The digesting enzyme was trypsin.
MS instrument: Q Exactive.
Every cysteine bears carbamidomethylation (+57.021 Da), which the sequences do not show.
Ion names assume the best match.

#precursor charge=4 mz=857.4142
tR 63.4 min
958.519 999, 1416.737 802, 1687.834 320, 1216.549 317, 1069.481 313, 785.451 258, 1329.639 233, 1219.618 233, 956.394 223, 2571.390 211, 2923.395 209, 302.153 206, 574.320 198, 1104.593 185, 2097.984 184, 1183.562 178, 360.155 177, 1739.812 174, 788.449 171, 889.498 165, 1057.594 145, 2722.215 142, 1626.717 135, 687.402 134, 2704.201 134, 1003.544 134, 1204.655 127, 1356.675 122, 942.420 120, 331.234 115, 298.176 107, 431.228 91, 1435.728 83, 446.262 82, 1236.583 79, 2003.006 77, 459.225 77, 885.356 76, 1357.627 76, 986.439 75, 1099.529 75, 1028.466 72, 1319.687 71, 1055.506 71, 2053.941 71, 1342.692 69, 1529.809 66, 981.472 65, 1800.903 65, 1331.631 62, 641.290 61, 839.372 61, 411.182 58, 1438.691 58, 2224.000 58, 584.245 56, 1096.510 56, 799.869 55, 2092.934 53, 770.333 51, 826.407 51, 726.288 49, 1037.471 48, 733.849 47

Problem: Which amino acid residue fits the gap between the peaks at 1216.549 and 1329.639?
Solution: The gap amounts to 113.090; the matching residue is leucine or isoleucine (L/I) at residue mass 113.084.

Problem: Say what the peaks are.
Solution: y3 +IAK (331.234); y4 +D (446.262); y6 +GA (574.320); y7 +I (687.402); y8 +T (788.449); y9 +T (889.498); y10 +N (1003.544); y11 +T (1104.593); y12 +D (1219.618); y13 +H (1356.675); y16 +PSF (1687.834); y17 +L (1800.903); y19 +HC (2097.984); y26 (2923.395); b3 +VMA (302.153); b6 +MAH (641.290); b7 +E (770.333); b8 +D (885.356); b9 +A (956.394); b10 +I (1069.481); b11 +F (1216.549); b12 +L (1329.639); b13(2+) +H (733.849); b14 +C (1626.717); b15 +L (1739.812); b24-H2O (2722.215); internal-LPS (298.176); internal-LHC (411.182); internal-PSFHD (584.245)

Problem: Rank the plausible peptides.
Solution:
  VMAMAHEDAIFLHCLPSFHDTNTTIGADIAK, 99%

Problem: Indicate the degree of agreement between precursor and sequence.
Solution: That is an error of +2.1 ppm, since the calculated m/z is 857.4124.